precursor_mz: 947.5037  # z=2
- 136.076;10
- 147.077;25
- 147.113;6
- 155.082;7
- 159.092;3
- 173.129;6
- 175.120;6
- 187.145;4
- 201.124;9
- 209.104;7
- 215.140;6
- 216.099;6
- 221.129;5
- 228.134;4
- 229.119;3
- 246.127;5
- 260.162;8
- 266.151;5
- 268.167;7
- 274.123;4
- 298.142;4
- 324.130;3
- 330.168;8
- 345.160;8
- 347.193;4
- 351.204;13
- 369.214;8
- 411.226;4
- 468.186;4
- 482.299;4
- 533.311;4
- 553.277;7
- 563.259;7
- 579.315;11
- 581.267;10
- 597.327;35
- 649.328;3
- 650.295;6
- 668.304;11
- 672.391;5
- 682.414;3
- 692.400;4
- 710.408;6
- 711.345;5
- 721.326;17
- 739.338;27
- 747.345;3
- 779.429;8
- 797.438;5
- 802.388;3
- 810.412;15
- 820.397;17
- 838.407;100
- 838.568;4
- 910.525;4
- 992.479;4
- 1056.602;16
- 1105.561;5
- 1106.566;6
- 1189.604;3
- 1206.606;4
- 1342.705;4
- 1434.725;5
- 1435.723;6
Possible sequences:
#1 HADGSISAVPGLTLDISLQ | 99%
Molecular formula: C82H136N22O29
Monoisotopic mass: 1892.9844 Da
Backbone bonds with an ion: 14 of 18
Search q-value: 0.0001
Neutral mass: 1892.993 Da
Peak annotations:
- 136.076;10 unassigned
- 147.077;25 y1
- 147.113;6 unassigned
- 155.082;7 internal PG
- 159.092;3 unassigned
- 173.129;6 internal SI-28
- 175.120;6 unassigned
- 187.145;4 internal LT-28
- 201.124;9 internal SI
- 209.104;7 b2
- 215.140;6 internal LT
- 216.099;6 unassigned
- 221.129;5 unassigned
- 228.134;4 unassigned
- 229.119;3 internal LD
- 246.127;5 unassigned
- 260.162;8 y2
- 266.151;5 unassigned
- 268.167;7 internal AVP
- 274.123;4 unassigned
- 298.142;4 unassigned
- 324.130;3 b3
- 330.168;8 y3-17
- 345.160;8 unassigned
- 347.193;4 y3
- 351.204;13 unassigned
- 369.214;8 internal PGLT
- 411.226;4 unassigned
- 468.186;4 b5
- 482.299;4 internal PGLTL
- 533.311;4 unassigned
- 553.277;7 b12^2
- 563.259;7 b6-18
- 579.315;11 unassigned
- 581.267;10 b6
- 597.327;35 internal PGLTLD
- 649.328;3 unassigned
- 650.295;6 b7-18
- 668.304;11 b7
- 672.391;5 unassigned
- 682.414;3 unassigned
- 692.400;4 unassigned
- 710.408;6 unassigned
- 711.345;5 a8
- 721.326;17 b8-18
- 739.338;27 b8
- 747.345;3 unassigned
- 779.429;8 unassigned
- 797.438;5 unassigned
- 802.388;3 unassigned
- 810.412;15 a9
- 820.397;17 b9-18
- 838.407;100 b9
- 838.568;4 unassigned
- 910.525;4 unassigned
- 992.479;4 b11
- 1056.602;16 y10
- 1105.561;5 b12
- 1106.566;6 b12+i
- 1189.604;3 unassigned
- 1206.606;4 b13
- 1342.705;4 unassigned
- 1434.725;5 b15
- 1435.723;6 b15+i

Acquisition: Digestion: trypsin. Which fragmentation method? HCD.